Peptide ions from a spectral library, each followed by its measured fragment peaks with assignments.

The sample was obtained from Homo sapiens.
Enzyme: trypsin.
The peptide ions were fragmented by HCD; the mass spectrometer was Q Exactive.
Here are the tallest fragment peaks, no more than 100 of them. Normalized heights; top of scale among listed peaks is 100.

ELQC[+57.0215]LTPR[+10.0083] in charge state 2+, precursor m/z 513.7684
[101.071, 60.7] [Q immonium]
[102.055, 29.7] [a1]
[110.072, 29.8]
[120.081, 21.7]
[120.095, 7.2]
[127.087, 10.6]
[129.066, 22.6]
[129.102, 58.8]
[130.087, 16.9]
[133.061, 31.4]
[136.076, 59.5]
[137.116, 13.7]
[138.091, 6.6]
[141.066, 8.3]
[141.102, 59.8]
[142.123, 7.1]
[147.077, 8.5]
[147.113, 23.7]
[155.117, 28.9]
[161.092, 6.5]
[171.113, 10.3]
[171.150, 12.7]
[172.108, 7.0]
[173.056, 17.7]
[173.128, 47.6]
[175.119, 16.1]
[183.113, 35.4]
[185.127, 47.3] [y1]
[186.124, 21.5]
[187.108, 91.8]
[187.143, 16.4]
[190.082, 11.2]
[195.076, 6.9]
[197.129, 63.4]
[199.180, 14.9]
[200.139, 100.0]
[201.124, 23.1]
[204.135, 13.8]
[212.138, 6.8]
[213.086, 6.9]
[215.104, 16.6]
[215.139, 69.1] [a2]
[218.117, 7.2]
[225.098, 6.8]
[225.123, 20.4] [b2-H2O]
[226.154, 6.7]
[228.135, 32.5]
[240.135, 6.4]
[242.150, 10.7]
[244.166, 32.1]
[246.127, 6.4]
[255.146, 6.9]
[264.156, 19.8]
[272.067, 9.0]
[282.180, 53.5] [y2]
[283.140, 30.3]
[294.148, 11.4]
[296.160, 10.7]
[296.191, 10.9]
[322.186, 10.6]
[339.201, 10.8]
[341.219, 14.4]
[351.202, 10.9]
[353.182, 22.1] [b3-H2O]
[383.228, 31.8] [y3]
[383.699, 19.2] [y6-H2O++]
[384.195, 10.0] [y6-NH3++]
[400.227, 7.6]
[424.263, 10.8]
[435.272, 10.2]
[442.220, 7.8]
[442.764, 9.1]
[477.316, 8.3]
[478.303, 7.7] [y4-H2O]
[488.216, 7.4]
[496.312, 26.3] [y4]
[557.257, 9.7]
[598.331, 7.5]
[614.312, 6.5]
[621.253, 9.6]
[644.290, 15.7]
[656.342, 52.3] [y5]
[671.828, 11.0]
[685.365, 26.4]
[686.419, 13.0]
[693.392, 9.1]
[696.375, 6.7]
[708.286, 10.9]
[721.363, 7.0]
[731.316, 20.3]
[767.373, 13.0] [y6-NH3]
[784.400, 24.3] [y6]
[787.467, 14.5]
[795.309, 13.6]
[799.443, 8.1]
[814.410, 33.0]
[832.366, 22.6]
[840.463, 8.6]
[896.369, 21.3]
[931.433, 7.4]
Confidence: 99%

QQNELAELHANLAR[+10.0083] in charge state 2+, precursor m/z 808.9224
[101.071, 16.8] [a1]
[110.071, 7.8] [H immonium]
[128.082, 7.9]
[129.066, 9.3]
[129.102, 5.9]
[137.104, 9.0]
[137.116, 27.8]
[146.092, 12.6]
[155.127, 18.6]
[158.092, 4.6]
[173.128, 86.7]
[175.119, 24.1]
[185.127, 16.7] [y1]
[199.107, 21.3]
[199.181, 5.5]
[201.124, 18.7]
[211.119, 6.4]
[215.138, 3.7]
[224.148, 6.8]
[226.082, 7.1]
[227.102, 47.7]
[227.174, 9.7]
[239.114, 18.7] [b2-H2O]
[240.097, 20.8] [b2-NH3]
[242.159, 25.9]
[243.134, 5.7]
[244.093, 23.9]
[256.164, 5.5] [y2]
[257.123, 9.5] [b2]
[259.093, 4.4]
[271.177, 6.4]
[308.107, 6.3]
[314.168, 3.4] [internal ELA]
[337.115, 7.0]
[353.156, 7.0] [b3-H2O]
[354.140, 23.6] [b3-NH3]
[355.126, 5.0]
[355.243, 12.3]
[356.145, 50.2]
[356.218, 5.9]
[357.144, 19.1]
[357.222, 6.0]
[434.240, 5.0]
[436.242, 5.2]
[441.234, 7.7]
[451.274, 2.9]
[452.271, 10.8]
[455.174, 12.7]
[466.158, 5.8]
[469.229, 41.2]
[482.197, 9.4] [b4-H2O]
[483.183, 24.3] [b4-NH3]
[483.290, 10.6] [y4]
[484.284, 8.2]
[520.281, 2.5]
[521.289, 5.4]
[540.303, 5.9]
[554.328, 26.8] [y5]
[559.321, 4.6] [y10++]
[568.297, 12.3]
[594.352, 3.8]
[594.848, 10.8]
[596.269, 7.8] [b5-NH3]
[605.341, 5.4]
[659.366, 6.9]
[667.304, 4.4] [b6-NH3]
[680.863, 4.1] [y12++]
[690.390, 2.4]
[691.386, 37.7] [y6]
[693.374, 4.6]
[698.886, 4.3]
[699.389, 4.3]
[704.406, 6.9]
[707.393, 19.0]
[707.893, 100.0]
[710.379, 36.1]
[790.470, 4.9]
[791.425, 13.7]
[791.899, 10.4]
[792.418, 4.9]
[799.916, 33.8] [precursor-H2O++]
[804.469, 25.4] [y7]
[828.482, 2.5]
[846.489, 24.1]
[933.509, 28.4] [y8]
[945.560, 14.9]
[1003.541, 2.4]
[1004.549, 49.5] [y9]
[1058.641, 5.2]
[1059.658, 8.0]
[1117.640, 23.7] [y10]
[1173.627, 6.9]
[1187.672, 4.7]
[1188.693, 10.5]
[1246.696, 7.8]
[1317.717, 5.3]
[1360.728, 20.2] [y12]
[1361.714, 13.0]
[1413.781, 3.7]
[1414.782, 19.8]
Confidence: 99%

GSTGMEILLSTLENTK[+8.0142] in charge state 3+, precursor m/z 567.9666
[101.071, 3.4]
[102.055, 9.6] [E immonium]
[104.053, 23.2] [M immonium]
[113.072, 11.8]
[116.071, 10.5]
[117.066, 21.4] [a2]
[120.081, 32.4]
[129.102, 5.8]
[136.075, 6.1]
[137.103, 7.3]
[137.116, 20.6] [y1-H2O]
[143.081, 8.9]
[145.061, 19.9] [b2]
[155.128, 22.4] [y1]
[161.074, 14.6] [internal GM-CO]
[161.092, 8.6] [internal ST-CO]
[171.077, 11.0] [internal ST-H2O]
[171.112, 5.1]
[173.128, 18.8] [internal LS-CO]
[182.092, 6.6]
[185.165, 7.5]
[187.144, 19.3] [internal TL-CO]
[189.069, 20.1] [internal GM]
[189.087, 9.2] [internal ST]
[191.117, 3.7]
[197.128, 9.3] [internal TL-H2O]
[199.181, 21.1] [internal IL-CO]
[201.123, 10.5] [internal LS]
[210.087, 11.7]
[215.139, 23.3] [internal TL]
[216.097, 11.6] [internal NT]
[219.113, 5.4]
[227.175, 14.9] [internal IL]
[228.098, 14.9] [b3-H2O]
[238.162, 8.2] [y2-H2O]
[243.134, 25.6] [internal EI]
[244.092, 6.5] [internal EN]
[256.175, 29.4] [y2]
[261.090, 19.2] [internal ME]
[266.157, 7.2]
[272.106, 8.3] [internal TGM-H2O]
[284.160, 20.8]
[290.117, 7.4] [internal TGM]
[318.112, 25.4] [internal GME]
[322.149, 5.4]
[327.129, 3.6]
[341.127, 9.8]
[353.190, 19.7] [y3-NH3]
[356.217, 6.2] [internal EIL]
[357.178, 7.1] [internal LEN]
[358.173, 3.6]
[370.217, 48.6] [y3]
[374.174, 8.6] [internal MEI]
[382.704, 5.9]
[391.708, 5.5] [y7-H2O++]
[398.148, 3.5]
[401.151, 14.5]
[403.202, 5.9]
[419.160, 13.1] [internal TGME]
[429.143, 7.1]
[431.200, 12.8]
[464.223, 12.4]
[470.168, 13.9]
[471.165, 8.0]
[481.247, 18.8] [y4-H2O]
[482.237, 9.3] [y4-NH3]
[487.219, 6.9]
[499.260, 53.4] [y4]
[509.235, 6.0]
[514.233, 6.5]
[527.183, 13.5]
[532.246, 10.2]
[545.196, 6.5] [b6-H2O]
[555.259, 7.0]
[563.211, 7.7] [b6]
[583.254, 7.0]
[595.253, 6.8]
[612.347, 52.0] [y5]
[627.315, 6.4]
[640.274, 31.9]
[646.312, 6.4]
[658.273, 10.8]
[676.297, 13.7] [b7]
[687.390, 3.4]
[695.380, 9.2] [y6-H2O]
[696.364, 3.4] [y6-NH3]
[713.390, 42.8] [y6]
[747.372, 19.0]
[753.361, 13.9]
[758.424, 6.8]
[764.402, 17.7]
[765.396, 6.7]
[782.417, 13.4] [y7-H2O]
[783.405, 8.3] [y7-NH3]
[800.422, 100.0] [y7]
[877.484, 7.1]
[895.493, 10.2] [y8-H2O]
[913.506, 31.9] [y8]
[1026.595, 12.8] [y9]
[1027.581, 7.4]
Confidence: 99%

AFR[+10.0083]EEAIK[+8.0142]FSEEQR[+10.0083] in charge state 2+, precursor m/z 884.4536
[101.072, 5.9] [Q immonium]
[102.056, 6.8] [E immonium]
[110.072, 17.5]
[120.081, 28.2] [F immonium]
[120.095, 10.2]
[122.098, 8.2]
[129.102, 23.9]
[130.087, 6.8]
[136.076, 10.0]
[137.116, 26.2]
[141.102, 7.2]
[147.114, 6.0]
[167.104, 6.4]
[169.097, 6.9]
[173.038, 5.4]
[175.119, 7.7]
[185.127, 55.2] [y1]
[191.119, 19.5] [a2]
[212.103, 5.5]
[270.146, 5.3]
[295.161, 5.4]
[296.161, 9.2] [y2-NH3]
[313.186, 100.0] [y2]
[315.203, 6.1]
[385.222, 25.5] [b3]
[423.163, 8.1]
[442.230, 18.6] [y3]
[456.169, 5.9]
[514.268, 7.6] [b4]
[643.308, 21.5] [b5]
[658.304, 6.3] [y5]
[734.373, 6.2]
[749.390, 7.7]
[764.361, 6.0]
[783.899, 6.8]
[792.390, 7.9] [b13++]
[799.431, 6.5] [a7]
[805.369, 17.4] [y6]
[827.431, 7.3] [b7]
[828.561, 8.8]
[835.407, 7.1]
[848.421, 7.1]
[852.921, 7.6]
[853.438, 8.6]
[866.440, 24.1]
[874.937, 22.7]
[875.444, 83.8] [precursor-H2O++]
[941.486, 18.4] [y7]
[963.536, 16.4] [b8]
[966.493, 8.0]
[1054.557, 7.2] [y8]
[1125.595, 24.3] [y9]
[1254.631, 7.4] [y10]
[1326.690, 7.1] [b11]
[1327.682, 9.1] [b11 13C]
[1383.675, 10.2] [y11]
[1455.722, 31.7] [b12]
[1456.719, 33.6] [b12 13C]
[1583.731, 6.9]
Confidence: 99%